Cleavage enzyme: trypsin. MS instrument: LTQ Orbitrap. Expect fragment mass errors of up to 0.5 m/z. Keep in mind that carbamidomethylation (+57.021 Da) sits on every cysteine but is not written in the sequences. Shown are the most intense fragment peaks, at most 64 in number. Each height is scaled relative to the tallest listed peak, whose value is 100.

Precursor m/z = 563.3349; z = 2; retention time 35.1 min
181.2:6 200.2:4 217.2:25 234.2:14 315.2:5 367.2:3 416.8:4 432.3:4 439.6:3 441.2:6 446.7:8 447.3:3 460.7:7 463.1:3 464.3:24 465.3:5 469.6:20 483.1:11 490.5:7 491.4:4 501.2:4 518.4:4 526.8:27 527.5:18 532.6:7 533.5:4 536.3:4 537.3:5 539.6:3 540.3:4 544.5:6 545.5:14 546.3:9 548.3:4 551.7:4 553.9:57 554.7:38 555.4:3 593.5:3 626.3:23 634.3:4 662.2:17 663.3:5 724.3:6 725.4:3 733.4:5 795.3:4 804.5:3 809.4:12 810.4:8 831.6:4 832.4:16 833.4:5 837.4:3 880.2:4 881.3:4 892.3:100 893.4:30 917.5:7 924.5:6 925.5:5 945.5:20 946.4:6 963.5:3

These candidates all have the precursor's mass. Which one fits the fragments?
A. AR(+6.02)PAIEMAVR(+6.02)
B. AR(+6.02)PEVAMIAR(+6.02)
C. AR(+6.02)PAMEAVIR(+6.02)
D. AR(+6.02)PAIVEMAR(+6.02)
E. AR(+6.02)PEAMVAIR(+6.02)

Option C.

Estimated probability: 0.99
Ions assigned: 464.3: y4, 724.3: y6, 795.3: y7, 892.3: y8, 446.7: y8++, 234.2: b2, 662.2: b6, 733.4: b7, 832.4: b8, 945.5: b9, 217.2: b2-NH3, 917.5: a9, 553.9: precursor-H2O++, 465.3: y4 13C, 663.3: b6 13C, 725.4: y6 13C, 833.4: b8 13C, 893.4: y8 13C, 946.4: b9 13C